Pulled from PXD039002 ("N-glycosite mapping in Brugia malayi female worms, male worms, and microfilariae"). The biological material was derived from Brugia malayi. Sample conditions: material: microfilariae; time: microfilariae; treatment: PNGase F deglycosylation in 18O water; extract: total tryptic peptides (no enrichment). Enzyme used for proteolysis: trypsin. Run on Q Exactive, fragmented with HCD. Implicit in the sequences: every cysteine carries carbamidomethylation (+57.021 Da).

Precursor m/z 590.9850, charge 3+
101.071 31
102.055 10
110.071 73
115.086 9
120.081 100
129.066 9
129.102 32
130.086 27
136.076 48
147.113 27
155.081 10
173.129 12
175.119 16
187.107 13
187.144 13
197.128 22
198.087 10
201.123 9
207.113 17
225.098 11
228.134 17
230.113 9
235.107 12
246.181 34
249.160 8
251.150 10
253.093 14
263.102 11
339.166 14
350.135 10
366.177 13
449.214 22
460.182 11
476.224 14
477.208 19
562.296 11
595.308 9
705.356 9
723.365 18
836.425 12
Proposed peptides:
- QLDHLTQLVQSFDVK - 90%
Modified residues: none
Chemical formula: C79H127N21O25
Calculated monoisotopic mass: 1769.9312 Da
Mass error: +1.1 ppm
Bonds covered: 5 of 14
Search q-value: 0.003
From protein: Major antigen (Bma-lfi-1.2, A0A4E9EQ38)
Species: Brugia malayi
Precursor neutral mass: 1769.933 Da
Residues the ladder does not order: Q1-Q7, L8-V9, S11-D13
Peak labels:
147.11	y1
246.18	y2
595.31	y5
723.37	y6
836.43	b7
129.10	y1-H2O
130.09	y1-NH3
705.36	y6-H2O
339.17	b3-H2O
476.22	b4-H2O
477.21	b4-NH3
101.07	a1
207.11	int(SF-CO)
225.10	int(DH-CO)
228.13	int(VQ)
230.11	int(TQ)
235.11	int(SF)
251.15	int(HL)
253.09	int(DH)
263.10	int(FD)
350.14	int(SFD)
366.18	int(LDH)
110.07	H immonium
120.08	F immonium